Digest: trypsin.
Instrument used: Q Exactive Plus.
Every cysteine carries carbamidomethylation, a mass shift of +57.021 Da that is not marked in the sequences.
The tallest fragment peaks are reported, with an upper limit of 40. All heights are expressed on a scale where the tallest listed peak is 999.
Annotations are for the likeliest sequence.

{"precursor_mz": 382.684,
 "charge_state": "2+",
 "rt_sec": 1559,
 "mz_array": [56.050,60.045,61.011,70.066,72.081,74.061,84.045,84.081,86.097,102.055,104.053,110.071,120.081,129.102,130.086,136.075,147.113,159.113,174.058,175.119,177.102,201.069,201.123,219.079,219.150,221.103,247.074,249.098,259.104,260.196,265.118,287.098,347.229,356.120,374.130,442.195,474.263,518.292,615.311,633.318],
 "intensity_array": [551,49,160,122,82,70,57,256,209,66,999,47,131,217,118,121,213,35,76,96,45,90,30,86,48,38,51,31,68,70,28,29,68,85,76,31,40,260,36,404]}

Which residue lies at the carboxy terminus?
Lysine, written K.

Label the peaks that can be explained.
m/z 147.113: y_1 +K
m/z 260.196: y_2 +L
m/z 347.229: y_3 +S
m/z 518.292: y_5 +GN
m/z 633.318: y_6 +D
m/z 247.074: b_2 +MD
m/z 129.102: y_1-18
m/z 130.086: y_1-17
m/z 615.311: y_6-18
m/z 219.079: a_2
m/z 201.123: internal SL
m/z 259.104: internal GNS
m/z 287.098: internal DGN
m/z 374.130: internal DGNS
m/z 60.045: immonium S
m/z 84.081: immonium K-17
m/z 86.097: immonium L/I
m/z 104.053: immonium M

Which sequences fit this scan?
1. MDGNSLK (99%)